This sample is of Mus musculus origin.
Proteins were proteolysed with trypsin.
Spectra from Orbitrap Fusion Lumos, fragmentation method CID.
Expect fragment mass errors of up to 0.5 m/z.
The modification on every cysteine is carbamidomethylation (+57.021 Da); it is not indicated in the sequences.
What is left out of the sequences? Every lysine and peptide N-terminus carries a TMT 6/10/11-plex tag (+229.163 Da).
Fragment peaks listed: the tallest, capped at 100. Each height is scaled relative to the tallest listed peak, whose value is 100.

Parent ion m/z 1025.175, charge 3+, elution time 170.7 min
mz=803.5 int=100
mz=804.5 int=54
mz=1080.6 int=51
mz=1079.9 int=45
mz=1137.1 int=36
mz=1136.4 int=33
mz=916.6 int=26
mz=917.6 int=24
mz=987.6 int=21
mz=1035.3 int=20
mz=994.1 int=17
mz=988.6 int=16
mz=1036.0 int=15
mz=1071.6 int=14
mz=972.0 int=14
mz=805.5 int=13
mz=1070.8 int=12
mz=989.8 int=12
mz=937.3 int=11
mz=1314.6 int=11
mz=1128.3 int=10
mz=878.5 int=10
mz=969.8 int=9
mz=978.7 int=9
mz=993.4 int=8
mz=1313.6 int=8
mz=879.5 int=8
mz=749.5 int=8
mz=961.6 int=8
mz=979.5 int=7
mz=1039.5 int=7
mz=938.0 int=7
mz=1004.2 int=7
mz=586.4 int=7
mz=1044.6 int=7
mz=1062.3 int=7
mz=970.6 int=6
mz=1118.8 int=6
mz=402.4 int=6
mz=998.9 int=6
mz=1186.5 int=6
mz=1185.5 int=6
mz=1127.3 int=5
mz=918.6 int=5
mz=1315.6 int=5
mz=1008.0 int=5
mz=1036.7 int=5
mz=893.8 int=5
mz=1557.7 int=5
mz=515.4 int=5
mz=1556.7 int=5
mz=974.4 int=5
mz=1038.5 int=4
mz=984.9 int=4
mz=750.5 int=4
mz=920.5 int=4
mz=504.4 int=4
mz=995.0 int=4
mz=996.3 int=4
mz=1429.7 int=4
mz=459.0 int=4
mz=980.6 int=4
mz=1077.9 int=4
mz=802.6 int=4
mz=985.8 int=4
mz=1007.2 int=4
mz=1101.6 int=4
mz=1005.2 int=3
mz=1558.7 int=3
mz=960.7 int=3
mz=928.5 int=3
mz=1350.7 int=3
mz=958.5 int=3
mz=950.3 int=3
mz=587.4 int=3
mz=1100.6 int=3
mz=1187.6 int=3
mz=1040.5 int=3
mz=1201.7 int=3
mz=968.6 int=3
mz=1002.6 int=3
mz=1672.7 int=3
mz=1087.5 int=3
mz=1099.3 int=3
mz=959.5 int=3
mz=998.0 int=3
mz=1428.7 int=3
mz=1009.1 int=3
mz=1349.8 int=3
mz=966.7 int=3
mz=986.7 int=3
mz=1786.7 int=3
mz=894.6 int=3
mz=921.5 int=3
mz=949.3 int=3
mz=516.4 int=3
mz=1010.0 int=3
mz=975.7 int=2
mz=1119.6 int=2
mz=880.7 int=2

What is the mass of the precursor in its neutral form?
The expression (m/z − 1.00728) × 3 evaluates to 3072.503 Da.

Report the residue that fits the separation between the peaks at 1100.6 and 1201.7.
The spacing comes out at 101.1. That corresponds to threonine (T), residue mass 101.0.

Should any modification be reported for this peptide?
Modifications to report: none.

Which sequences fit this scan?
{"TALAYECFQDQDNSTLALPSDQK": "99%"}

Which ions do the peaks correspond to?
y2 504.4, b3 515.4, b4 586.4, b4 isotope 587.4, b5 749.5, b5 isotope 750.5, y5 803.5, y5 isotope 804.5, b6 878.5, y6 916.6, b14 2+ 937.3, b15-H2O 2+ 978.7, y7 or b15 2+ 987.6, b16-H2O 2+ 1035.3, b7 1038.5, b17-H2O 2+ 1070.8, b17 2+ 1079.9, y8 1100.6, b18 2+ 1136.4, b8 1185.5, y9 1201.7, b9 1313.6, b22 2+ 1349.8, b10 1428.7, b11 1556.7, b11 isotope 1557.7

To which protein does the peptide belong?
Plakophilin-1 (Pkp1, P97350), residues 8 to 30.

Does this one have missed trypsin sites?
Zero.

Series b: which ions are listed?
b3, b4, b5, b6, b7, b8, b9, b10, b11, b14, b17, b18 and b22.